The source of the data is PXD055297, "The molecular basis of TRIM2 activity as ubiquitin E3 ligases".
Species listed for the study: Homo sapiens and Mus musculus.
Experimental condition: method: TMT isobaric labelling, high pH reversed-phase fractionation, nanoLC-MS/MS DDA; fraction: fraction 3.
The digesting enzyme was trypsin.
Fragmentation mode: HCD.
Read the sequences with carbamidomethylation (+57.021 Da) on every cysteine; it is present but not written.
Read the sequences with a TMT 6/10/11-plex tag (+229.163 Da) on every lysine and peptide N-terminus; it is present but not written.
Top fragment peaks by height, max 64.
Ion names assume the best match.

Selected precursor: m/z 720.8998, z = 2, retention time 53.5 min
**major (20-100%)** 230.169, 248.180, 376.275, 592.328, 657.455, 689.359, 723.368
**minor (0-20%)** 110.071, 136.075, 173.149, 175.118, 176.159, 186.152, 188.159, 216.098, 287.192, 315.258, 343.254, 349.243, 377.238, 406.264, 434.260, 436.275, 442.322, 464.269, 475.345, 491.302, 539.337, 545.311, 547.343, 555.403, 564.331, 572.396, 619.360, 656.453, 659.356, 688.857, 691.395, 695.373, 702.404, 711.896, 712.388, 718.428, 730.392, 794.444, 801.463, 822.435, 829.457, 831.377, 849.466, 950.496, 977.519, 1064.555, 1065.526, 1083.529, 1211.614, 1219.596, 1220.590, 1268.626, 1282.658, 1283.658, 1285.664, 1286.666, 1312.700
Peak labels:
  376.28 y1 +K
  491.30 y2 +D
  619.36 y3 +Q
  718.43 y4 +V
  849.47 y5 +M
  977.52 y6 +Q
  1064.56 y7 +S
  377.24 b1 +F
  464.27 b2 +S
  592.33 b3 +Q
  723.37 b4 +M
  822.44 b5 +V
  950.50 b6 +Q
  1065.53 b7 +D
  349.24 a1
  436.28 a2
  564.33 a3
  695.37 a4
  794.44 a5
  711.90 precursor-H2O(2+)
  712.39 precursor-NH3(2+)
  230.17 whole tag
Ranking:
* FSQMVQDK (confidence 0.99)
PTMs: only the fixed ones
Elemental formula: C58[13C]8H107N13[15N]2O18S
Monoisotopic mass: 1439.7848 Da
Precursor error: +0.1 ppm
Intensity explained: 50%
Organism: Mus musculus
Measured neutral mass: 1439.785 Da
Residues whose order the peaks leave open: none